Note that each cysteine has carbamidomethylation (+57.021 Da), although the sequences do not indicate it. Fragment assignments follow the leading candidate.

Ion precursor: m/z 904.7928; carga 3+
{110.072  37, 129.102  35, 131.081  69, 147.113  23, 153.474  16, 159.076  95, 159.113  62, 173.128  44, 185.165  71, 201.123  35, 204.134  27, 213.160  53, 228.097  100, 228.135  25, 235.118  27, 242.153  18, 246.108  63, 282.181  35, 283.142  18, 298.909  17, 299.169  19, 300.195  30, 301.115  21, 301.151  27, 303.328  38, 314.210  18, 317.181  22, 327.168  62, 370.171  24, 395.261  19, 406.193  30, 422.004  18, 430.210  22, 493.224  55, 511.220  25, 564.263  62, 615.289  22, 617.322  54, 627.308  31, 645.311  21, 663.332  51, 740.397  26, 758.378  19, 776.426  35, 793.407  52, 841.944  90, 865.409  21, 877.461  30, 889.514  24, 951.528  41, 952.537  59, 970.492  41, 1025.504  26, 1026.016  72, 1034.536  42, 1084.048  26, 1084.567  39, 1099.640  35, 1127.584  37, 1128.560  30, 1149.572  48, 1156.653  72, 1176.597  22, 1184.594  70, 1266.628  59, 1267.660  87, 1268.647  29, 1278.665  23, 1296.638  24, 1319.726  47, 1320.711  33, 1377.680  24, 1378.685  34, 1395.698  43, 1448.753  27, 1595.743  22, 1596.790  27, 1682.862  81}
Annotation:
ion	m/z
imm. H	110.072
y1-H2O	129.102
a2	131.081
y1	147.113
b2	159.076
int LV-CO	185.165
y2	204.134
int LV	213.160
b3-H2O	228.097
int VQ	228.135
int PH	235.118
b3	246.108
y3-H2O	301.151
b4-H2O	327.168
y4	406.193
y5	493.224
y6	564.263
a7	617.322
b7-H2O	627.308
b7	645.311
y7	663.332
y8	776.426
y15(2+)	793.407
y16(2+)	841.944
y17(2+)	877.461
y9	889.514
y18(2+)	970.492
b19(2+)	1025.504
y19-NH3(2+)	1026.016
y19(2+)	1034.536
y20(2+)	1084.048
y11	1099.640
y21(2+)	1127.584
y12	1156.653
y22(2+)	1184.594
y24-H2O(2+)	1268.647
y13	1319.726
y14	1448.753
b15-H2O	1595.743
y16	1682.862
Candidate peptides:
  SASVNSVQWAPHEYGPLLLVASSDGK	0.99
Modifications: none
Error: +0.4 ppm
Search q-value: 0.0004
Specificity: one end was not made by the enzyme
Stretches of unproven order: S1-A2, P16-L17, S23-D24

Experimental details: The sample was digested using trypsin. Method used for fragmentation: HCD.